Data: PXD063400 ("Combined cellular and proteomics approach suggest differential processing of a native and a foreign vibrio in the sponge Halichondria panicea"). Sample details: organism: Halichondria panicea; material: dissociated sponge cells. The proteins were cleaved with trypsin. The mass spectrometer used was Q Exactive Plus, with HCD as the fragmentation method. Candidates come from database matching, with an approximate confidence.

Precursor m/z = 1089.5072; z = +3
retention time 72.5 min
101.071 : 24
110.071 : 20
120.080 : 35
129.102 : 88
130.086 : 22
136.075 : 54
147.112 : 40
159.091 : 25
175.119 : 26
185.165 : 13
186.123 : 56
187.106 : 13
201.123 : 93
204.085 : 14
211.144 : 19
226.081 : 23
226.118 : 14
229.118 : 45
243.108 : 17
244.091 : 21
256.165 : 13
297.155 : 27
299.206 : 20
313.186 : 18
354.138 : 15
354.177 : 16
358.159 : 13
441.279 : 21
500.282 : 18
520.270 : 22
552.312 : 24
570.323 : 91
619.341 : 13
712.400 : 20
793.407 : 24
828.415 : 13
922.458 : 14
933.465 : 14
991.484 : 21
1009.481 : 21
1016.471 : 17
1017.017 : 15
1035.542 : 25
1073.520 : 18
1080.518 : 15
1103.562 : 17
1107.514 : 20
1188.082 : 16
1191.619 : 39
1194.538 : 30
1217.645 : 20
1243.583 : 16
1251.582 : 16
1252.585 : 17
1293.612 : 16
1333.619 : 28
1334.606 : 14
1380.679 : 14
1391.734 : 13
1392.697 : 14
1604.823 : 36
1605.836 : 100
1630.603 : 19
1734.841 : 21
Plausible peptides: {"DIENQYETQITQ(deam)IEHEVSSSGQEVQSSAK picked at isotope +1": "moderate", "DIENQYETQ(deam)ITQIEHEVSSSGQEVQSSAK picked at isotope +1": "very weak"}
Marked peaks, taking the likeliest candidate:
101.071 : 24 "imm(Q)"
110.071 : 20 "imm(H)"
120.080 : 35 "?"
129.102 : 88 "y1-H2O"
130.086 : 22 "y1-NH3"
136.075 : 54 "imm(Y)"
147.112 : 40 "y1"
159.091 : 25 "?"
175.119 : 26 "?"
185.165 : 13 "?"
186.123 : 56 "?"
187.106 : 13 "?"
201.123 : 93 "a2"
204.085 : 14 "?"
211.144 : 19 "?"
226.081 : 23 "?"
226.118 : 14 "?"
229.118 : 45 "b2"
243.108 : 17 "?"
244.091 : 21 "?"
256.165 : 13 "?"
297.155 : 27 "?"
299.206 : 20 "?"
313.186 : 18 "?"
354.138 : 15 "?"
354.177 : 16 "?"
358.159 : 13 "b3"
441.279 : 21 "?"
500.282 : 18 "?"
520.270 : 22 "y5"
552.312 : 24 "?"
570.323 : 91 "?"
619.341 : 13 "y6"
712.400 : 20 "?"
793.407 : 24 "?"
828.415 : 13 "?"
922.458 : 14 "?"
933.465 : 14 "y9"
991.484 : 21 "?"
1009.481 : 21 "?"
1016.471 : 17 "y19^2+"
1017.017 : 15 "?"
1035.542 : 25 "?"
1073.520 : 18 "?"
1080.518 : 15 "?"
1103.562 : 17 "?"
1107.514 : 20 "y11"
1188.082 : 16 "?"
1191.619 : 39 "?"
1194.538 : 30 "y12"
1217.645 : 20 "?"
1243.583 : 16 "y23-NH3^2+"
1251.582 : 16 "?"
1252.585 : 17 "?"
1293.612 : 16 "y13"
1333.619 : 28 "y24^2+"
1334.606 : 14 "?"
1380.679 : 14 "?"
1391.734 : 13 "?"
1392.697 : 14 "?"
1604.823 : 36 "?"
1605.836 : 100 "?"
1630.603 : 19 "?"
1734.841 : 21 "?"